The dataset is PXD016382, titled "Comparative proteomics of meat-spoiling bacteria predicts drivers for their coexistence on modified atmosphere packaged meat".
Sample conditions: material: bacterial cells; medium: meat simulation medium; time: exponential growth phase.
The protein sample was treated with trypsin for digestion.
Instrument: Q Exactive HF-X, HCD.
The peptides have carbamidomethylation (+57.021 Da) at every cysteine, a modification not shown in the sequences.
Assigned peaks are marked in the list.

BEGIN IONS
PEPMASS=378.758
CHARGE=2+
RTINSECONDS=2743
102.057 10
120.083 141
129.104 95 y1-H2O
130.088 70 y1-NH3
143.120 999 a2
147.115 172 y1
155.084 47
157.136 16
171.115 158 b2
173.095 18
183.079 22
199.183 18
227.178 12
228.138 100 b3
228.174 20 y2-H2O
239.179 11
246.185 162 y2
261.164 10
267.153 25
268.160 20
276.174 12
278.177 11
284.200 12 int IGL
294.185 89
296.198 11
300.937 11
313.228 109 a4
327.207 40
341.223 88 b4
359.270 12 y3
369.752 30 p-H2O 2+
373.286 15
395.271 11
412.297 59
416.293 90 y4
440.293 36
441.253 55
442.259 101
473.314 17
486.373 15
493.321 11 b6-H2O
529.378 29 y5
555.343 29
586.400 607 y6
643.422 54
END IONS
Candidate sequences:
* GIGLGIVK (confidence 99%)
Formula: C35H65N9O9 | Intensity explained: 75% | Bond coverage: 6 of 7 | Neutral mass: 755.501 Da | Order not fixed by the main ion series: G1-I2